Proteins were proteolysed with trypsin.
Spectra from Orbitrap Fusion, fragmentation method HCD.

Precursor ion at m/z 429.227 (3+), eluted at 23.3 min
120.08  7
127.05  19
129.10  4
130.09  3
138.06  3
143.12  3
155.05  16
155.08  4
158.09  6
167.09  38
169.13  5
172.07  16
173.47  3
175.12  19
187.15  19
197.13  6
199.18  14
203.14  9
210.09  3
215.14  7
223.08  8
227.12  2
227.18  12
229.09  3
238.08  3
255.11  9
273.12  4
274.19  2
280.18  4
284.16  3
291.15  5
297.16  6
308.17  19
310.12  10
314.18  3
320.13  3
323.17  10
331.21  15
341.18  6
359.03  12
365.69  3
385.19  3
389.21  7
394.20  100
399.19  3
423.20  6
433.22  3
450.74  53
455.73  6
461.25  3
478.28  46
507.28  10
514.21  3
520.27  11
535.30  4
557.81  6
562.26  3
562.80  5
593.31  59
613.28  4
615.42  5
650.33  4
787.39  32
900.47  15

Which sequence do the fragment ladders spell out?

The precursor has m/z 429.227 and charge 3+, which gives a neutral mass of 1284.659 Da.

y ions read from the C-terminal end; the starting point is water plus a proton (19.018):
y1 175.12: +156.10 = R
y2 274.19: +99.07 = V
y3 331.21: +57.02 = G
y4 478.28: +147.07 = F
y5 593.31: +115.03 = D
y6 787.39: +194.08 = H(+57.02)
y7 900.47: +113.08 = L/I
What is left from the last y ion to MH+: 385.20 = a gap, not read here

b-ion ladder, read starting at the N-terminus, from a single proton (1.007):
b2 172.07: +171.06 = a gap that could be G + N
b3 273.12: +101.05 = T

The complement of y 900.47 lies 113.08 from b 273.12: L/I

Partial sequence: <171.06>TLLH[Carbamidomethyl]DFGVR. L is written for L/I.

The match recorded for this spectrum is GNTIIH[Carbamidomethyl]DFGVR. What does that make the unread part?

The gap of 171.06 is GN, calculated 171.064.
Total: 1284.657 Da calculated, 1284.659 Da from the precursor.

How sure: fairly high
Ion assignments: F immonium 120.08, b2-NH3 155.05, y1-NH3 158.09, b2 172.07, y1 175.12, int(TI-CO) 187.15, int(TI-H2O) 197.13, int(II-CO) 199.18, int(TI) 215.14, int(II) 227.18, b3-H2O 255.11, b3 273.12, y2 274.19, int(IH[Carbamidomethyl]-CO) 280.18, y5^2 297.16, int(IH[Carbamidomethyl]) 308.17, int(H[Carbamidomethyl]D) 310.12, y3-NH3 314.18, int(DFG) 320.13, y3 331.21, y6-H2O^2 385.19, y6^2 394.20, int(IH[Carbamidomethyl]D) 423.20, y7^2 450.74, y4-NH3 461.25, y4 478.28, y8^2 507.28, int(H[Carbamidomethyl]DFG) 514.21, y9^2 557.81, y5 593.31, y6 787.39, y7 900.47